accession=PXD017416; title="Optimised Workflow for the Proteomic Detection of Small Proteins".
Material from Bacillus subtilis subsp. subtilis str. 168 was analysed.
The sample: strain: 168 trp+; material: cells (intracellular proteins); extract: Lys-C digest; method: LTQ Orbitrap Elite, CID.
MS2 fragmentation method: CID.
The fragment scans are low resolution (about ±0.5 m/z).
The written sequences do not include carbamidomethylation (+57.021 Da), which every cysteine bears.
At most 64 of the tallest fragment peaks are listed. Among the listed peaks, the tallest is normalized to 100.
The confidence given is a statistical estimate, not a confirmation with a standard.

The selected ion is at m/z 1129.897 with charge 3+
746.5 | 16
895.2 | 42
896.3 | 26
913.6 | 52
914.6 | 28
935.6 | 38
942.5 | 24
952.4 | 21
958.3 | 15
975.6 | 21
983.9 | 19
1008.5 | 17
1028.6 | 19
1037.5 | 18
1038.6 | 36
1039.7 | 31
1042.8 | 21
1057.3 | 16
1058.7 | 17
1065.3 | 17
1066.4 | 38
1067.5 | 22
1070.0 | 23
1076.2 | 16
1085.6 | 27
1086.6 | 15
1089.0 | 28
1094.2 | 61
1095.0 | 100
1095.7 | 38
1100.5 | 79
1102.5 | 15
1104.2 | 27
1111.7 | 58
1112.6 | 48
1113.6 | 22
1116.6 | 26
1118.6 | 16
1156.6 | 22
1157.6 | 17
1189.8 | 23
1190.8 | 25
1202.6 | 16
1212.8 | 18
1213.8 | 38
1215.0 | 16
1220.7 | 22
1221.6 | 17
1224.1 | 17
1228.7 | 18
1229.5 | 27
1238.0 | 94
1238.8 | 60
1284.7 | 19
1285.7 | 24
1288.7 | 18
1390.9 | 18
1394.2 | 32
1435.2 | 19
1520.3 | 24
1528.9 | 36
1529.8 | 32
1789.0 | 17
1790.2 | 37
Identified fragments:
b_9: 913.6
b_9+i: 914.6
y_18^2: 935.6
b_19-H2O^2: 1008.5
y_20^2: 1042.8
y_11: 1156.6
y_22^2: 1189.8
b_23^2: 1224.1
y_23^2: 1238.0
y_26^2: 1394.2
y_29^2: 1528.9
First choice: TETGLVVNVPFFVN[+0.9840]EGDTLVVNTSDGSYVSRA 55% or TETGLVVNVPFFVNEGDTLVVNTSDGSYVSRA selected as M+1 20%
A deamidated peptide is hard to tell from a heavier isotope of the unmodified one.